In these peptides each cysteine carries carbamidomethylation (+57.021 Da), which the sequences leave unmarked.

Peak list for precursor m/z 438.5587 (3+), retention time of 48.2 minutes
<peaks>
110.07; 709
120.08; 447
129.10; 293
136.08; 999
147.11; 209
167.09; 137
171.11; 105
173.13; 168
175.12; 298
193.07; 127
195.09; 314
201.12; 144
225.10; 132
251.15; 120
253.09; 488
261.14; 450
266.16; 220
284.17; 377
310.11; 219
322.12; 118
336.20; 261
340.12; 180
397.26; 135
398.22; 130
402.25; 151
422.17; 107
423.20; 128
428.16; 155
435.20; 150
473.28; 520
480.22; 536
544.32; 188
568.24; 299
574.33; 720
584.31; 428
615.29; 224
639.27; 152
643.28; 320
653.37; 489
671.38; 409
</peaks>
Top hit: GHDLGYPTANLR
Est. probability: 0.99
Modifications: none | Formula: C57H88N18O18 | Mass error: +1.4 ppm | Bonds covered: 9 of 11 | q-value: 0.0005 | Measured neutral mass: 1312.654 Da
Explained peaks: 175.12 y(1), 402.25 y(3), 473.28 y(4), 574.33 y(5), 671.38 y(6), 336.20 y(6) 2+, 195.09 b(2), 310.11 b(3), 423.20 b(4), 480.22 b(5), 643.28 b(6), 653.37 y(6)-H2O, 167.09 a(2), 615.29 a(6), 171.11 int. LG, 225.10 int. HD-CO, 253.09 int. HD, 110.07 imm. H, 136.08 imm. Y

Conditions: The peptides come from proteins digested with trypsin. Mass spectrometer: Orbitrap Exploris 480. Fragmentation method: HCD.